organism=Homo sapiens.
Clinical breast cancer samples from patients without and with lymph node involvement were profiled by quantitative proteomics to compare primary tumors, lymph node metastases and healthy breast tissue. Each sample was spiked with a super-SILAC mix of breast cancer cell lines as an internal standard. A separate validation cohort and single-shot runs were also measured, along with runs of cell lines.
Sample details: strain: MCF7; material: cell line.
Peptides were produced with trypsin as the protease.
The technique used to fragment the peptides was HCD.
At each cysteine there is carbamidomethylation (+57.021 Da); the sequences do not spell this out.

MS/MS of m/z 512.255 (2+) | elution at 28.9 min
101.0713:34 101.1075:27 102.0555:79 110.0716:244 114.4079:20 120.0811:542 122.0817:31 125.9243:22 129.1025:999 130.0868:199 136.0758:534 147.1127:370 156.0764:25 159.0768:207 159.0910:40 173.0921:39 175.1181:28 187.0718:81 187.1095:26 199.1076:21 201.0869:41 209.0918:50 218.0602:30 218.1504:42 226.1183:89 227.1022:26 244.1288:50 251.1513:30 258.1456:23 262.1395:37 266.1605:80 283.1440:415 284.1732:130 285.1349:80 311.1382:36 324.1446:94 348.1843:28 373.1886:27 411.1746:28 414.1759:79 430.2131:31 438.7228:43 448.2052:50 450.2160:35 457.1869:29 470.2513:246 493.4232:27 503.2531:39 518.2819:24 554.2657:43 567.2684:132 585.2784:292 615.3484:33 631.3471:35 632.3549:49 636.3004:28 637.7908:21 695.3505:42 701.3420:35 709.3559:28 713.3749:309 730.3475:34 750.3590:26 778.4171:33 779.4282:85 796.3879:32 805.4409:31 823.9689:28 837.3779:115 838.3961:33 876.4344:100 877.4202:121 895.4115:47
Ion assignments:
mz,ion
101.1075,immonium K
110.0716,immonium H
120.0811,immonium F
129.1025,y(1)-H2O
130.0868,y(1)-NH3
136.0758,immonium Y
147.1127,y(1)
159.0910,immonium W
244.1288,int(KN[Deamidated])
266.1605,y(2)-H2O
283.1440,a(2)
284.1732,y(2)
311.1382,b(2)
324.1446,int(WH)
430.2131,y(6)-NH3++
438.7228,y(6)++
470.2513,y(3)
503.2531,precursor-H2O++
554.2657,b(4)
567.2684,y(4)-H2O
585.2784,y(4)
713.3749,y(5)
876.4344,y(6)
Interpretation: FYKN[Deamidated]WHK [possible]; alternatively FYKDWHK [possible]
Another sequence also explains some of the peaks.
Neutral mass: 1022.495 Da